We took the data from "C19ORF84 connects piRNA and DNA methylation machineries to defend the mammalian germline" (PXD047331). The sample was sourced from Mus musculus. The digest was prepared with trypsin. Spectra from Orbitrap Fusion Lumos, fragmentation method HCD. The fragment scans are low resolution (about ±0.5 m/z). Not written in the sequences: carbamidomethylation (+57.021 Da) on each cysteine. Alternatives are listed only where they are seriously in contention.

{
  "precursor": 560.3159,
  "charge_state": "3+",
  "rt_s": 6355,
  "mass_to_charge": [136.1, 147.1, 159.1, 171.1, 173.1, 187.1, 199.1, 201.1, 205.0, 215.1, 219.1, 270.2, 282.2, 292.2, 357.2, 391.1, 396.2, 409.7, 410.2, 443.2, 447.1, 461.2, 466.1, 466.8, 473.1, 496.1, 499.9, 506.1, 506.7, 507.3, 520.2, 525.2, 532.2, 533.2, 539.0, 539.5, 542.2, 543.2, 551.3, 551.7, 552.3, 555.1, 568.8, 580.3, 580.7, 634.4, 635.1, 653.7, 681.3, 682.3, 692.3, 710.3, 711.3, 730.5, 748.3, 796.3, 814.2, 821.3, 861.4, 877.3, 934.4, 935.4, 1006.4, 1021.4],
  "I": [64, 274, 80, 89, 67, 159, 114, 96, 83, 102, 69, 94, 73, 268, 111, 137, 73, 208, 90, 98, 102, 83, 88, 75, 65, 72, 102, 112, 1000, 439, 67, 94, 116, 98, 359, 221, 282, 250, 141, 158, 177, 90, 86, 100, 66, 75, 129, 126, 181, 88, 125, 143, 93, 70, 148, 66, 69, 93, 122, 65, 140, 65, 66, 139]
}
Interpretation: RQPEAVHLLDM(+15.99)ILK (prob. 99%)
PTMs: oxidation on M11 | Source protein: MKIAA0225 protein (Nup205, Q6ZQG1) | Stretches of unproven order: R1-V6, L9-D10
Peak labels:
ion	m/z
y1	147.1
y3^2	187.1
b7^2	409.7
b8^2	466.1
y8^2	499.9
y4	520.2
b10^2	580.3
b11^2	653.7
b6	681.3
b6 isotope	682.3
b12^2	710.3
y6	748.3
y7	861.4